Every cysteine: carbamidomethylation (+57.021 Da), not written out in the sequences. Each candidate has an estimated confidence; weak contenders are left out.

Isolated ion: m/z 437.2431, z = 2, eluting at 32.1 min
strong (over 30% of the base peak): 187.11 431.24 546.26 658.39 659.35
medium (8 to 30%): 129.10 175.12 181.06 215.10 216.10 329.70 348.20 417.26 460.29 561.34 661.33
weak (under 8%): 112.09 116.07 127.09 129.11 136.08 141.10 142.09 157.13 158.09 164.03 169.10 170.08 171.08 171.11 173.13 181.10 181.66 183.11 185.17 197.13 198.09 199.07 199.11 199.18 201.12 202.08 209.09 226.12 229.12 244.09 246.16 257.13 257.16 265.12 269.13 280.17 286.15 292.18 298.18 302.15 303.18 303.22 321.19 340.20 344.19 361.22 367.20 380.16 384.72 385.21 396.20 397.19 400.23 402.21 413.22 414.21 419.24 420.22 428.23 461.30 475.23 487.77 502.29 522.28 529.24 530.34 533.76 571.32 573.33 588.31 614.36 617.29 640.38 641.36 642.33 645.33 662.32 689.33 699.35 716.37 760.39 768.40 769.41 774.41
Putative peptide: SQPTVSVR (99%)
PTMs: none
Elemental formula: C36H64N12O13
Calculated monoisotopic mass: 872.4716 Da
Precursor error: +0.1 ppm
Backbone bonds with an ion: 5 of 7
Protein's organism: Mycobacterium tuberculosis
Neutral mass: 872.472 Da
Stretches of unproven order: S1-Q2, S6-V7
Peak identities: y6 = 658.39, y1 = 175.12, y5 = 561.34, y4 = 460.29, b2 = 216.10, y6^2 = 329.70, y1-17 = 158.09, y3 = 361.22, y6-18 = 640.38, y6-17 = 641.36, y3-17 = 344.19, int. PTV-18 = 280.17, y7-17^2 = 385.21, b2-17 = 199.07, y2-17 = 257.16, precursor-18^2 = 428.23, y7-18^2 = 384.72, b2-18 = 198.09, R immonium = 129.11, int. PTV = 298.18, R-17 immonium = 112.09

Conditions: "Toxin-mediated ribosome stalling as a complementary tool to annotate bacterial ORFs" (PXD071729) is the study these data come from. The sample is from Mycobacterium tuberculosis H37Rv. Digestion was done with trypsin. Data acquired on Orbitrap Eclipse.